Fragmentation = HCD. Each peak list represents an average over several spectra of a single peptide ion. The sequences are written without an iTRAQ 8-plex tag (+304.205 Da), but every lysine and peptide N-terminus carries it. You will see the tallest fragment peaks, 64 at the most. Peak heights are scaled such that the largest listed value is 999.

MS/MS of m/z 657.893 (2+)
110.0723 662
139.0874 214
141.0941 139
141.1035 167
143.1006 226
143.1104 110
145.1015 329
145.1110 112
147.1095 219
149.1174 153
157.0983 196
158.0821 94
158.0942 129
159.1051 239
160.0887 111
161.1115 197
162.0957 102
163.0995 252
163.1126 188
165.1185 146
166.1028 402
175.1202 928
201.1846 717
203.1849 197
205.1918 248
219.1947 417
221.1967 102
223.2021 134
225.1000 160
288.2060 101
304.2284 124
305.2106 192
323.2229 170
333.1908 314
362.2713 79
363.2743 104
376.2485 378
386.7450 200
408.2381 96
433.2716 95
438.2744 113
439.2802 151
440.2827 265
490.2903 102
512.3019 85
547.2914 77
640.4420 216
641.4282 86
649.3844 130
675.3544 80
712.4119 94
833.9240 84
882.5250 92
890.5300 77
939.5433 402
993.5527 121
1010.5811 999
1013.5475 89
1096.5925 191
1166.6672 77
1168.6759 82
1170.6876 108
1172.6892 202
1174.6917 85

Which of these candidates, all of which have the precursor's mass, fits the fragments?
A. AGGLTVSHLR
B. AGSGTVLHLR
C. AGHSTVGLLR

AGGLTVSHLR (A). Looking at matched b and y ions, we get 10 for A, 7 for B and 6 for C.

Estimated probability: 99%
Assigned peaks:
imm. H	110.07
y1-NH3	158.09
y1	175.12
y2	288.21
cleaved tag	305.21
b1	376.25
y3-NH3	408.24
b2	433.27
b3	490.29
y4	512.30
prec-NH3 2+	649.38
y6	712.41
y8	882.53
b7	890.53
y9	939.54